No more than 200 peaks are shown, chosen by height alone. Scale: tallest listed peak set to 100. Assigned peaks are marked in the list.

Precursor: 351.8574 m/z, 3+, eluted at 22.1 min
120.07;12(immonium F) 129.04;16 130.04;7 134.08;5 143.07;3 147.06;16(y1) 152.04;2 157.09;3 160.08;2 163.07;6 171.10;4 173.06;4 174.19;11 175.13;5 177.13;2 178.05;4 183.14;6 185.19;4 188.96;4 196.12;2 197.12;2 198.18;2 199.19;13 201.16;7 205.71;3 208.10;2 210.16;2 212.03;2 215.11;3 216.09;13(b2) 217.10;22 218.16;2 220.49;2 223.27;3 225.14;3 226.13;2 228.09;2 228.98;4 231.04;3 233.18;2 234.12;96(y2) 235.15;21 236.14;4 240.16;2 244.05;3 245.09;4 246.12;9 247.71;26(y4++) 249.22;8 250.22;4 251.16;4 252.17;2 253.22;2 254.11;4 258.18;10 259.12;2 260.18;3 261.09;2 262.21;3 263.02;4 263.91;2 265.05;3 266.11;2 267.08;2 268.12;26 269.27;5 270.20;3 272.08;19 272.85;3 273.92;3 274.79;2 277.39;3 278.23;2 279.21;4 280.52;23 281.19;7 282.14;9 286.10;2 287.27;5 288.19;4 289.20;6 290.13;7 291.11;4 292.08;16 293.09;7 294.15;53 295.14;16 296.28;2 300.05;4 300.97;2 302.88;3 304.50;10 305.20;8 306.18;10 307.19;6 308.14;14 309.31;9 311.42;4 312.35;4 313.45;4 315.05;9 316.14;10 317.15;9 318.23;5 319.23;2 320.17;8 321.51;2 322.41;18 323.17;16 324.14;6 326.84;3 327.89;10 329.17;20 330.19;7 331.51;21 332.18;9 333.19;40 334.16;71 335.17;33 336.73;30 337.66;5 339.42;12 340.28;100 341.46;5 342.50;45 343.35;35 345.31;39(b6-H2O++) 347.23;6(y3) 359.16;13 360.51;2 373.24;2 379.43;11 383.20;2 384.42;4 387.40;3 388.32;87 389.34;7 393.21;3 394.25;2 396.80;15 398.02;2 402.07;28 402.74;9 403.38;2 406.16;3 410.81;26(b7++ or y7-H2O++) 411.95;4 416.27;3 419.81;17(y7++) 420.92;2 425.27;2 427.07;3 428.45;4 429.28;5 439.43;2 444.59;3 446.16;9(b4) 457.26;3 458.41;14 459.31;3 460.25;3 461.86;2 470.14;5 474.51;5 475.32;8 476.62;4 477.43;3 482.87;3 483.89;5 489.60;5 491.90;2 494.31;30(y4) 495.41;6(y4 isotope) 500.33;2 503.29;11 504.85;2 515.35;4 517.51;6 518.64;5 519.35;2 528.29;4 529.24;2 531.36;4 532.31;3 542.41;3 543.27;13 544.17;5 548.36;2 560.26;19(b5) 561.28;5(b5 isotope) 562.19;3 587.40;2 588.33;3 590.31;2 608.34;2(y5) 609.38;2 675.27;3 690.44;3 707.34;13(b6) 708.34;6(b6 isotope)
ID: SKTENFISK 0.99
Elemental formula: C46H76N12O16 | Order not fixed by the main ion series: S1-K2, T3-E4

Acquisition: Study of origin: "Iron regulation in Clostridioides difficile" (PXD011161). This sample is of Clostridioides difficile 050-P50-2011 origin. Digested with trypsin. Mass spectrometer: LTQ Orbitrap Elite. Fragmentation method: CID. Fragment tolerance: 0.5 m/z.